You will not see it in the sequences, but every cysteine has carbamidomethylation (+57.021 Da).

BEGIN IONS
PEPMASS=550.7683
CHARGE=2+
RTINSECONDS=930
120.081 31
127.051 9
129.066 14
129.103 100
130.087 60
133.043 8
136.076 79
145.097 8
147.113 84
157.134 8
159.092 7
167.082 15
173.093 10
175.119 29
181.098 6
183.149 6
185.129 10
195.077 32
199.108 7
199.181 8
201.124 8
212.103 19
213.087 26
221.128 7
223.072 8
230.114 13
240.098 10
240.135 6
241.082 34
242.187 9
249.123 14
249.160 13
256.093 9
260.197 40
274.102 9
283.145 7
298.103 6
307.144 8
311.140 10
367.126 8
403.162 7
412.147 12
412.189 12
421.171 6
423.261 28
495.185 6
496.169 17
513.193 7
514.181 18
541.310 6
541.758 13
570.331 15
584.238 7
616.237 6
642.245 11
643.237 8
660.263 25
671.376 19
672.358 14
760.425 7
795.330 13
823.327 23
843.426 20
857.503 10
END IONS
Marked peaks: 147.113 (y1); 260.197 (y2); 423.261 (y3); 570.331 (y4); 671.376 (y5); 843.426 (y7); 129.103 (y1-H2O); 130.087 (y1-NH3); 242.187 (y2-H2O); 240.098 (b2-H2O); 241.082 (b2-NH3); 298.103 (b3-NH3); 412.147 (b4-H2O); 513.193 (b5-H2O); 514.181 (b5-NH3); 660.263 (b6-H2O); 823.327 (b7-H2O); 230.114 (a2); 541.758 (p-H2O^2); 221.128 (internal-TF-CO); 249.123 (internal-TF); 256.093 (internal-GDT-H2O); 274.102 (internal-GDT); 283.145 (internal-FY-CO); 311.140 (internal-FY); 412.189 (internal-TFY); 421.171 (internal-GDTF); 120.081 (immonium F); 136.076 (immonium Y)
Matches: {"QEGDTFYIK": 0.99}
Mods: none
Calculated monoisotopic mass: 1099.5186 Da
Mass error: +3.1 ppm
Bonds covered: 6 of 8
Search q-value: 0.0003
Precursor neutral mass: 1099.522 Da
Order not fixed by the main ion series: Q1-E2, G3-D4

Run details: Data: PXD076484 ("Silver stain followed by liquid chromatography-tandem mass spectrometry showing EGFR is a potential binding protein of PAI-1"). Taxon: Homo sapiens. Proteins were digested with trypsin. Run on Q Exactive Plus, fragmented with HCD.